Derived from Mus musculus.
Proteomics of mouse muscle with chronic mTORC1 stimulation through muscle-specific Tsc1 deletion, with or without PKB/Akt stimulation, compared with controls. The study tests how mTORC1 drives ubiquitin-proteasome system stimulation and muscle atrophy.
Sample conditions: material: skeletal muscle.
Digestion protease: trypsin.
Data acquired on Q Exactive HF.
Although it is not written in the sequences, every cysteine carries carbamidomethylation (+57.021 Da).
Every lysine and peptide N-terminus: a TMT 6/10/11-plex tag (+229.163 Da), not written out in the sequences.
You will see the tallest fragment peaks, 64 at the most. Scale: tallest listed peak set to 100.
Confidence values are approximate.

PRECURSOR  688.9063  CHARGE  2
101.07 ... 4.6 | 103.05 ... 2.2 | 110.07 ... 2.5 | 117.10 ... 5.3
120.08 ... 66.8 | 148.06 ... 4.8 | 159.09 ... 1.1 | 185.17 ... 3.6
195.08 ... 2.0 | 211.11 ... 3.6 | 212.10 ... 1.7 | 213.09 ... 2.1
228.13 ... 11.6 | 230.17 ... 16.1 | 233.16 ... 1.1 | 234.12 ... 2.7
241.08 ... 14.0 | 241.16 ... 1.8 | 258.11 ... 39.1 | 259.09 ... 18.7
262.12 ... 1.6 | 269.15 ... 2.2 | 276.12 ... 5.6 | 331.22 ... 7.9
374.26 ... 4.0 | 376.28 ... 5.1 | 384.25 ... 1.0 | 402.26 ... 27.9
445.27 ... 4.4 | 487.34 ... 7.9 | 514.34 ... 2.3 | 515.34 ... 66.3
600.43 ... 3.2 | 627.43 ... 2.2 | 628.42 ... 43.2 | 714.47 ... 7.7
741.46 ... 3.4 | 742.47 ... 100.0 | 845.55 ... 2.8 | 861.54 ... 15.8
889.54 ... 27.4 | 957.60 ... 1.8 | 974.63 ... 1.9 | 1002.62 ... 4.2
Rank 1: TALINFLVQE (99%)
PTMs: only the fixed ones
Formula: C61[13C]4H106N13[15N]O18
Precursor mass error: +4.8 ppm
Intensity explained: 88%
Bonds covered: 9 of 9
From protein: Probable leucine--tRNA ligase, mitochondrial (Lars2, Q8VDC0)
Neutral mass: 1375.798 Da
Stretches of unproven order: none
Marked peaks:
101.07 Q immonium
120.08 F immonium
148.06 y(1)
228.13 int. IN
230.17 intact tag
234.12 int. NF-CO
258.11 y(2)-H2O
259.09 y(2)-NH3
262.12 int. NF
276.12 y(2)
331.22 b(1)
374.26 a(2)
384.25 b(2)-H2O
402.26 b(2)
487.34 a(3)
515.34 b(3)
600.43 a(4)
628.42 b(4)
714.47 a(5)
742.47 b(5)
861.54 a(6)
889.54 b(6)
974.63 a(7)
1002.62 b(7)